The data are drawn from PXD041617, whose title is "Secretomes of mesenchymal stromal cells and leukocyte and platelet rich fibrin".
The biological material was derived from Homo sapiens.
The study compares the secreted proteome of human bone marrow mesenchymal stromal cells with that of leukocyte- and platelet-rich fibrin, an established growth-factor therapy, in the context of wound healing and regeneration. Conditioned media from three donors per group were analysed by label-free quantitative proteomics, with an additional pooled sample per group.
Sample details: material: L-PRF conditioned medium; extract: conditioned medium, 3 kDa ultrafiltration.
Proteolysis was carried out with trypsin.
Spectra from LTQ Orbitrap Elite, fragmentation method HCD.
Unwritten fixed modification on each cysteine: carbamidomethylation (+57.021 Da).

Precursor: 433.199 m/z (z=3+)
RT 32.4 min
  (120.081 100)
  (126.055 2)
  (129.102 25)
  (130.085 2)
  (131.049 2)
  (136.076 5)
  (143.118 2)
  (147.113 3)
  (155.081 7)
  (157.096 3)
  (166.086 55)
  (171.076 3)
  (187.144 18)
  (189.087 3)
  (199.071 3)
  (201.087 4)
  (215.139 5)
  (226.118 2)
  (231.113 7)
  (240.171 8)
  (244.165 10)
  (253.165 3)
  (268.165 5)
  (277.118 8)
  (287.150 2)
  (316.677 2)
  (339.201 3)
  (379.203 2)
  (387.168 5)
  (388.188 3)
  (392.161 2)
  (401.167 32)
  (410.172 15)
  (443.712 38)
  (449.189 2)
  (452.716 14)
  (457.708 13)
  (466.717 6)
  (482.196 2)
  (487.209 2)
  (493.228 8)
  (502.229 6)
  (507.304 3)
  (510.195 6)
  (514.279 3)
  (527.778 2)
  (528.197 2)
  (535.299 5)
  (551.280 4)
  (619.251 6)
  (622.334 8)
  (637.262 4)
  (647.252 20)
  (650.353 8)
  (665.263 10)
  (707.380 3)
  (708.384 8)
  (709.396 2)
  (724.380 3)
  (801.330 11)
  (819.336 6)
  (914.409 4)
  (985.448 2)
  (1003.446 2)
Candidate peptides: {"ESSSHHPGIAEF": 0.99}
Formula: C56H80N16O20 | Theoretical neutral mass: 1296.5735 Da | Matched intensity: 59% | Cleavages seen: 6 of 11 | Protein match: Fibrinogen alpha chain (FGA, P02671) | Location: 559-570 | Neutral mass: 1296.575 Da | Peptide ends: one end was not made by the enzyme | Order not shown by the fragments: E1-H5, P7-G8
Assignments: y1 (166.086), b5 (528.197), b6 (665.263), b8 (819.336), b8 2+ (410.172), b9 2+ (466.717), b10 (1003.446), b10 2+ (502.229), y2-H2O (277.118), b2-H2O (199.071), b5-H2O (510.195), b6-H2O (647.252), b8-H2O (801.330), b8-H2O 2+ (401.167), b9-H2O (914.409), b9-H2O 2+ (457.708), b10-H2O (985.448), b10-H2O 2+ (493.228), a2 (189.087), internal PG (155.081), internal AE (201.087), internal PGI (268.165), internal PGIA (339.201), internal SSHH (449.189), immonium F (120.081)